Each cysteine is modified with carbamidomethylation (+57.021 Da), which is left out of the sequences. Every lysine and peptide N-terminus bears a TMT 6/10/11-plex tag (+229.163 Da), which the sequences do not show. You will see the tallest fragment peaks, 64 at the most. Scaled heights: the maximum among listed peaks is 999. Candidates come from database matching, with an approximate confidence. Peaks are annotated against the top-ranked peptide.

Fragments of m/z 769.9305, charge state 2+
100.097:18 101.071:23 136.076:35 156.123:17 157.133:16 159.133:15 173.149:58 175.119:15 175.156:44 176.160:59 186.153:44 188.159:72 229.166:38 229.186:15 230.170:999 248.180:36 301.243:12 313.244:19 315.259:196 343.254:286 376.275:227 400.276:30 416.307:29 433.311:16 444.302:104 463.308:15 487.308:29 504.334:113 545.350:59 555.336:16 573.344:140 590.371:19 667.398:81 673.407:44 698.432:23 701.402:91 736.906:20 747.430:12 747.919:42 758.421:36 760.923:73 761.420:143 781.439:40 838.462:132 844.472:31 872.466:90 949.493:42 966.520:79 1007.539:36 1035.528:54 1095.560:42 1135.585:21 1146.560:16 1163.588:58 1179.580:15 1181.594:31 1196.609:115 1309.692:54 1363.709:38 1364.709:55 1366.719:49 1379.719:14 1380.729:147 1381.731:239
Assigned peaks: immonium Q (101.071); immonium Y (136.076); tag ion (230.170); a1 (315.259); b1 (343.254); y1 (376.275); a2 (416.307); b2 (444.302); y2-17 (487.308); y2 (504.334); a3 (545.350); b3-18 (555.336); b3 (573.344); y3 (667.398); a4 (673.407); b4 (701.402); b5 (758.421); precursor-18^2+ (760.923); precursor-17^2+ (761.420); y4 (781.439); y5 (838.462); a6 (844.472); b6 (872.466); y6-17 (949.493); y6 (966.520); a7 (1007.539); b7 (1035.528); y7 (1095.560); b8-17 (1146.560); b8 (1163.588); y8-17 (1179.580); y8 (1196.609)
Sequences that fit:
1) LTEQGNYQK [confident]
PTMs: only the fixed ones; Calculated monoisotopic mass: 1537.8506 Da; Error: -2.7 ppm; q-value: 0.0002; Protein: Ependymin-like 1 (LOC100699219, A0A669E4D2); Measured neutral mass: 1537.846 Da; Stretches of unproven order: none

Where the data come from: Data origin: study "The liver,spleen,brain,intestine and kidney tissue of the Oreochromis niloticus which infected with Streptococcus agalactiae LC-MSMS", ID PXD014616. Sample source (organism): Oreochromis niloticus niloticus. The sample: fraction: 10. The digesting enzyme was trypsin. The instrument was Q Exactive, and the fragmentation method was HCD.